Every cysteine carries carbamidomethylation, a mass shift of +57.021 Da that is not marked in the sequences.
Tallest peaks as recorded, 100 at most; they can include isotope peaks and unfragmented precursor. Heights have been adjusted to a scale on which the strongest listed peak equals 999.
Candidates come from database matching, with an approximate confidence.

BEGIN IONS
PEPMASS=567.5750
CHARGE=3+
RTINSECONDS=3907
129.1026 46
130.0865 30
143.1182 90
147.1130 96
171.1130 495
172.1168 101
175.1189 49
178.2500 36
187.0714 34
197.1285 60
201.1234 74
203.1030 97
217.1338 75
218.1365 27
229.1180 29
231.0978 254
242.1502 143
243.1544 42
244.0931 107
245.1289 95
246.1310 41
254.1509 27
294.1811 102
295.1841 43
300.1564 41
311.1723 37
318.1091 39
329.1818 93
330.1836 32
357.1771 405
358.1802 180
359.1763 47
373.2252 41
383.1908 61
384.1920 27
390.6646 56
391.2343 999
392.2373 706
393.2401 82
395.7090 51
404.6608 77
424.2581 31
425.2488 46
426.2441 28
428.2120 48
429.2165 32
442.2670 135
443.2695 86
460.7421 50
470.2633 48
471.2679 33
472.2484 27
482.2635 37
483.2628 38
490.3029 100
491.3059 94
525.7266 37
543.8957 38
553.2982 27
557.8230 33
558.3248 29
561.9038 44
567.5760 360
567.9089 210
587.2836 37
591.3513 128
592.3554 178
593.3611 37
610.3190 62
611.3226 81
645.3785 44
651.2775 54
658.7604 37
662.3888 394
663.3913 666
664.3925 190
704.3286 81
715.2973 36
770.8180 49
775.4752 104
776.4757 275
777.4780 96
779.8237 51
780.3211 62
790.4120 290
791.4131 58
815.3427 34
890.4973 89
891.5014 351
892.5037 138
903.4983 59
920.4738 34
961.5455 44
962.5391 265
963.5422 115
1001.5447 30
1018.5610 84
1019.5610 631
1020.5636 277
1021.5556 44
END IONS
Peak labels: [(175.1189, "y1"), (651.2775, "y5"), (780.3211, "y6"), (390.6646, "y6²⁺"), (658.7604, "y11²⁺"), (715.2973, "y12²⁺"), (779.8237, "y13²⁺"), (815.3427, "y14²⁺"), (543.8957, "y14³⁺"), (770.8180, "y13-H2O²⁺"), (561.9038, "parent-NH3³⁺"), (567.5760, "parent³⁺"), (567.9089, "parent³⁺ 13C")]
Suggested sequence: AAELAGQELESEMER with a calcium ion in place of two protons (+37.947 Da); the site is not settled [tentative]

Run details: The sample analysed here came from Moorella thermoacetica ATCC 39073. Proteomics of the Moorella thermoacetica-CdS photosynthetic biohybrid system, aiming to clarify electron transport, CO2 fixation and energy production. Proteins were subjected to digestion with trypsin. Instrument and fragmentation method: Orbitrap Fusion Lumos, HCD.